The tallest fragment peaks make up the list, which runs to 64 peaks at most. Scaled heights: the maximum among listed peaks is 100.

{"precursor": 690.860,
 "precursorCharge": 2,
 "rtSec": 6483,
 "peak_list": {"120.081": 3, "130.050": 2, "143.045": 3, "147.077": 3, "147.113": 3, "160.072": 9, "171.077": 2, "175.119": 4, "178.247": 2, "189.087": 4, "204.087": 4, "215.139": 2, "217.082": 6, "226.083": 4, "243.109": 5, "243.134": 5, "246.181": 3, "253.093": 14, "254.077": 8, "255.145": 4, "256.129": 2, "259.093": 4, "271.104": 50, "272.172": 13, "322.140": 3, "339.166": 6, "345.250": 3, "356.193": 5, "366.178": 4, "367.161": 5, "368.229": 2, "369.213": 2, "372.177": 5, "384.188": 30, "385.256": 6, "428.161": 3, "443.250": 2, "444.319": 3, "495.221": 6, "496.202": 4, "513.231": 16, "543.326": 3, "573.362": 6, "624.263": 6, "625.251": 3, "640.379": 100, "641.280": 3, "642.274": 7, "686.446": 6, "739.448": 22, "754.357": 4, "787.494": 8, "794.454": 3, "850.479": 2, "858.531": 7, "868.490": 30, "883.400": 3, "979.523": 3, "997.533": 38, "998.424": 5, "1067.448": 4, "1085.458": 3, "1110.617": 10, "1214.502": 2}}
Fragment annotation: {"175.12": "y1 +R", "272.17": "y2 +P", "385.26": "y3 +L", "543.33": "y5 +SA", "640.38": "y6 +P", "739.45": "y7 +V", "868.49": "y8 +E", "997.53": "y9 +E", "1110.62": "y10 +L", "143.05": "b1 +[Formyl]-N", "271.10": "b2 +Q", "384.19": "b3 +L", "513.23": "b4 +E", "642.27": "b5 +E", "255.15": "y2-17", "368.23": "y3-17", "850.48": "y8-18", "979.52": "y9-18", "253.09": "b2-18", "254.08": "b2-17", "366.18": "b3-18", "367.16": "b3-17", "495.22": "b4-18", "496.20": "b4-17", "624.26": "b5-18", "625.25": "b5-17", "243.11": "a2", "356.19": "a3", "215.14": "internal-LE-28", "243.13": "internal-LE", "256.13": "internal-PSA", "259.09": "internal-EE", "369.21": "internal-PSAL", "372.18": "internal-LEE"}
ID: [Formyl]-NQLEEVPSALPR, probability 0.55
Measured neutral mass: 1379.705 Da

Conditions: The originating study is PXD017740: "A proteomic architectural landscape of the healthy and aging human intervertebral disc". The sample was obtained from Homo sapiens. Sample conditions: material: intervertebral disc; extract: 4M guanidine hydrochloride extract, tryptic peptides; fraction: high pH reversed-phase fraction 2. The proteins underwent trypsin digestion. The measurements used Orbitrap Fusion Lumos as the mass spectrometer and HCD for fragmentation.